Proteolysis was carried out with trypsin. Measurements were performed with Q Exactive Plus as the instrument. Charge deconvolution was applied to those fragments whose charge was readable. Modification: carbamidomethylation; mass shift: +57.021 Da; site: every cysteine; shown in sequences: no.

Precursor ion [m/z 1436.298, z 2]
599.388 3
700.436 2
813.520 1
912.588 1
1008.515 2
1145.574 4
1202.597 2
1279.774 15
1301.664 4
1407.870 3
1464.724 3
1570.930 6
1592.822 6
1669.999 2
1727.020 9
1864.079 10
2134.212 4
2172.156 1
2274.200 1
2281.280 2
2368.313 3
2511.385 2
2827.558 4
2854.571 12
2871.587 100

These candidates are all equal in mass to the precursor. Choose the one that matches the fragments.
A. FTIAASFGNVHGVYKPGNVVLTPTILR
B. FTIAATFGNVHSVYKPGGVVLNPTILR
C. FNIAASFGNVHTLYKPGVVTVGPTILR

Candidate A. Matched b and y ions stand at 20 for A, 2 for B and 1 for C.

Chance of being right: 99%
Fragment matches:
- 2871.587: p
- 1279.774: y(12)
- 1864.079: y(17)
- 1727.020: y(16)
- 1570.930: y(14)
- 1592.822: b(15)
- 1301.664: b(13)
- 2134.212: y(20)
- 1145.574: b(11)
- 1407.870: y(13)
- 599.388: y(5)
- 2368.313: y(22)
- 1464.724: b(14)
- 2281.280: y(21)
- 700.436: y(6)
- 1202.597: b(12)
- 1008.515: b(10)
- 1669.999: y(15)
- 813.520: y(7)
- 912.588: y(8)
- 2172.156: b(21)